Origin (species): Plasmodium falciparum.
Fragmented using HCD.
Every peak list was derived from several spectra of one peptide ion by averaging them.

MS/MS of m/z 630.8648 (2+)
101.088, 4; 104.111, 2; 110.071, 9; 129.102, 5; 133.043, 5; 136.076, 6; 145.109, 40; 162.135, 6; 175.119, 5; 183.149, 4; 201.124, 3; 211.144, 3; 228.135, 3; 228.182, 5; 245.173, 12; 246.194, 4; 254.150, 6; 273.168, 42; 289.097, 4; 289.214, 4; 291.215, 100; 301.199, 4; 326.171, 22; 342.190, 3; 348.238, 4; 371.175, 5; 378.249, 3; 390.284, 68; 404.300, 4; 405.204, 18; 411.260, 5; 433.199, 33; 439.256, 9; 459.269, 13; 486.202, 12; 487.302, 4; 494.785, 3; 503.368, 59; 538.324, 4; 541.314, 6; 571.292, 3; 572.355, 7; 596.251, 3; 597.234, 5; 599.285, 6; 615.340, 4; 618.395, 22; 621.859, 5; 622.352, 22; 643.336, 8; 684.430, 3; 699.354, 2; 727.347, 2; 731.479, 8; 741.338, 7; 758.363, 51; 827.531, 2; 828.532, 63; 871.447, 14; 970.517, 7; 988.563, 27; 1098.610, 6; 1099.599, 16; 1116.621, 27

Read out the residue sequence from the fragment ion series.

For the precursor at m/z 630.8648 in charge state 2+, the neutral mass is 1259.715 Da.

y ions, from the C-terminus, starting at water plus a proton (19.018):
y1 291.215: +272.197 = K(+144.10)
y2 390.284: +99.069 = V
y3 503.368: +113.084 = L/I
y4 618.395: +115.027 = D
y5 731.479: +113.084 = L/I
y6 828.532: +97.053 = P
y(n) 988.563: +160.031 = a gap (could be C + G, in either order)
Between the last y ion and the whole peptide (MH+): 272.16 = Q with the terminal +144.10

For the b series, read from the N-terminus and start from a proton (1.007):
b1 273.168: +272.161 = Q with the terminal +144.10
b(n) 433.199: +160.031 = a gap (could be C + G, in either order)
b(n) 643.336: +210.137 = a gap (could be L/I + P, in either order)
b(n) 758.363: +115.027 = D
b(n) 871.447: +113.084 = L/I
b(n) 970.517: +99.070 = V
Going from the last b ion to the whole peptide (MH+ minus water): 272.19 = K(+144.10)

Together the steps give (itraq4)-Q(160.031 Da)PLDLVK(itraq4), with each open stretch written as its mass. Any L could be I.

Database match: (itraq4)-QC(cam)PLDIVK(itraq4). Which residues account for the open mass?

C(cam) accounts for the 160.031 gap (calc. 160.031).
Whole peptide: calculated 1259.715 Da, measured 1259.715.

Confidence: very high, 99%
Fragment ions: y1 291.22; y2 390.28; y6 828.53; y3 503.37; b5 758.36; b1 273.17; intact tag 145.11; b2 433.20; y7 988.56; y4 618.40; prec-NH3 2+ 622.35; internal PLD 326.17; a2 405.20; b6 871.45; internal C(cam)PLD 486.20; a1 245.17; internal PLDI 439.26; b4 643.34; y5 731.48; b7 970.52; b5-NH3 741.34; immonium C(cam) 133.04; prec-H2O 2+ 621.86; internal C(cam)PL 371.18; internal PL-CO 183.15; internal PLDIV 538.32; a4 615.34; y7 2+ 494.79; internal PL 211.14